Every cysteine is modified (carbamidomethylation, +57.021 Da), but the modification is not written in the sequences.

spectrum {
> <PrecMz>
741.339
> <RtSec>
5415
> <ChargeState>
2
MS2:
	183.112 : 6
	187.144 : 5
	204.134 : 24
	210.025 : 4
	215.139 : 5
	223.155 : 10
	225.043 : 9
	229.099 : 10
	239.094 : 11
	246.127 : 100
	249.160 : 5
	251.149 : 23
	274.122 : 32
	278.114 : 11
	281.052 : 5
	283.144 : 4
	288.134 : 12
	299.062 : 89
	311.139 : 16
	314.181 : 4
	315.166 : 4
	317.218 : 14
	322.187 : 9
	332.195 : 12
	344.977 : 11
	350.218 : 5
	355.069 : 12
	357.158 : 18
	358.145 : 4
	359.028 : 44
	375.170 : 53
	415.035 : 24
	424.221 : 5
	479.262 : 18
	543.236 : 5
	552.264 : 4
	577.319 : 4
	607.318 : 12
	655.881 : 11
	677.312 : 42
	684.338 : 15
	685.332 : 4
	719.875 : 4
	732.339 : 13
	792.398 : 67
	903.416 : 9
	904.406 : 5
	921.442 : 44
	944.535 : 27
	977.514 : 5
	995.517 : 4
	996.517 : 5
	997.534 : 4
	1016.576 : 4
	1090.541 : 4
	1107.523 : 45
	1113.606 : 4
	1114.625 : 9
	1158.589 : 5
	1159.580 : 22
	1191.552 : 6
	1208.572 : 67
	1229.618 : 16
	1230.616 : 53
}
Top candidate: CLTWEGQQFQGK (prob. 90%)
Chemical formula: C65H96N18O20S | Explained intensity: 48% | Bond coverage: 8 of 11 | Organism: Homo sapiens | Observed mass: 1480.663 Da | Order not fixed by the main ion series: C1-L2, G6-Q7, G11-K12
Peak assignments: 204.134 [y2], 332.195 [y3], 479.262 [y4], 607.318 [y5], 792.398 [y7], 921.442 [y8], 1107.523 [y9], 1208.572 [y10], 274.122 [b2], 375.170 [b3], 314.181 [y3-H2O], 315.166 [y3-NH3], 1191.552 [y10-NH3], 357.158 [b3-H2O], 543.236 [b4-H2O], 246.127 [a2], 732.339 [p-H2O++], 187.144 [internal-LT-CO], 215.139 [internal-LT], 288.134 [internal-TW]

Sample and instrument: Species: Homo sapiens. Sample details: material: cell lysate tryptic digest; method: 1D RP UHPLC-MS/MS, 240 min gradient. These are HCD spectra.